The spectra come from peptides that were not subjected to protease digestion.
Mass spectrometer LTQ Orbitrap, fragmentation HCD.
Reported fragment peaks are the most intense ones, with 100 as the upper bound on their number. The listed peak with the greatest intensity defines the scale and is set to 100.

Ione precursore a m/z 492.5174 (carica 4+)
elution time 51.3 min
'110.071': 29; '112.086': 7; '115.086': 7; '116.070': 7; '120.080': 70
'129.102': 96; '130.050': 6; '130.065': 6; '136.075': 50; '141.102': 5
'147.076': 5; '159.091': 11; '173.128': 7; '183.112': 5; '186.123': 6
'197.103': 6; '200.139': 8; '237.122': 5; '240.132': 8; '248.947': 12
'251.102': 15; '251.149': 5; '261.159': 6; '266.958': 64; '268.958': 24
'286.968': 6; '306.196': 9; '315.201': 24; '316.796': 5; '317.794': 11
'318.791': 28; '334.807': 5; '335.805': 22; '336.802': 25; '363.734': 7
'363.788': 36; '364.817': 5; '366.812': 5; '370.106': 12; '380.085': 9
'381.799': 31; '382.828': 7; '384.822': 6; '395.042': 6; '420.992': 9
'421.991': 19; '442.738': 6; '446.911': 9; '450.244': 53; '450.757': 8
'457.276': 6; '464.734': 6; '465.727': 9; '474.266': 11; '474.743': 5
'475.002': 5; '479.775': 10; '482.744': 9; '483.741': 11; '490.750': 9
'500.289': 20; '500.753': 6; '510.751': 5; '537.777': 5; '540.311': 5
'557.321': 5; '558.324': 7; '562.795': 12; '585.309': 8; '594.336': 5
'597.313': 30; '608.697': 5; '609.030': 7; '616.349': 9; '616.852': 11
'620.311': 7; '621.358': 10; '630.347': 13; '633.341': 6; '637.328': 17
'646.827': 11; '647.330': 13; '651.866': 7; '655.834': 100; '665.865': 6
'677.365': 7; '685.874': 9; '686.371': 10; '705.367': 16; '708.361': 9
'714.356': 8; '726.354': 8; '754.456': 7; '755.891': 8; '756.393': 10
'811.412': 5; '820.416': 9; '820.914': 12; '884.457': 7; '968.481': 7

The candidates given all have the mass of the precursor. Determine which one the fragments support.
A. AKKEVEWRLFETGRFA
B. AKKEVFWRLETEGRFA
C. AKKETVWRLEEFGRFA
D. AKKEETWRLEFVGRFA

Answer C: AKKETVWRLEEFGRFA.

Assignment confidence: 0.99
Ion assignments: 112.086 = immonium R-NH3, 120.080 = immonium F, 159.091 = immonium W, 183.112 = b2-NH3, 200.139 = b2, 237.122 = y2, 450.244 = y4, 457.276 = b4, 500.289 = b8 2+, 540.311 = b5-H2O, 558.324 = b5, 562.795 = y9 2+, 585.309 = internal-WRLE, 597.313 = y5, 621.358 = b10 2+, 646.827 = y10-H2O 2+, 647.330 = y10-H2O 2+ M+1, 655.834 = y10 2+, 677.365 = b11-NH3 2+, 685.874 = b11 2+, 686.371 = b11 2+ M+1, 705.367 = y11 2+, 726.354 = y6, 755.891 = y12 2+, 756.393 = y12 2+ M+1, 811.412 = y13-H2O 2+, 820.416 = y13 2+, 820.914 = y13 2+ M+1, 884.457 = y14 2+, 968.481 = y8